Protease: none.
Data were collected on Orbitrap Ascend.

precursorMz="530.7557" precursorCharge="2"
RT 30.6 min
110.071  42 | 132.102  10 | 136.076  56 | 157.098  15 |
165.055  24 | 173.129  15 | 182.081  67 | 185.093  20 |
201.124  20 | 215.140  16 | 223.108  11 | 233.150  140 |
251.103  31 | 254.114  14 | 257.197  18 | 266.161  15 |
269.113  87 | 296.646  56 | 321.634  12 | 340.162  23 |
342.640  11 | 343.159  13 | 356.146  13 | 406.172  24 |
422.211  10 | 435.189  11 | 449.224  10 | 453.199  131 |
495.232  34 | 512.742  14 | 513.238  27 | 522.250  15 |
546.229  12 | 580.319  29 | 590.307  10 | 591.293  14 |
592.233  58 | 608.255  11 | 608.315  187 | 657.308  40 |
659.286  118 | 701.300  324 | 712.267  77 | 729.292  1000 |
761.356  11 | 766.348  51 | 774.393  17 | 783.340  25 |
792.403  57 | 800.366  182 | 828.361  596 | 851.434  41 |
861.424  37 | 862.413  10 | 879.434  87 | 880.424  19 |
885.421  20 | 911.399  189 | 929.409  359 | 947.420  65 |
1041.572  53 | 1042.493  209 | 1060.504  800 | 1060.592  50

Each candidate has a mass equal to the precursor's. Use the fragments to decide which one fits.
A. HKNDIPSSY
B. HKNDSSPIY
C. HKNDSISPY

Option: A; peptide: HKNDIPSSY.

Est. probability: 99%
Explained peaks:
- p, 1060.50
- b5, 608.32
- y4, 453.20
- y2, 269.11
- b8, 879.43
- y1, 182.08
- b7, 792.40
- Y immonium, 136.08
- H immonium, 110.07
- a8, 851.43
- b8-H2O, 861.42
- b4, 495.23
- y2-H2O, 251.10
- a5, 580.32
- b7-H2O, 774.39
- p-NH3²⁺, 522.25
- b2, 266.16
- b5-NH3, 591.29
- y3, 356.15
- y4-H2O, 435.19
- b8-NH3, 862.41
- b5-H2O, 590.31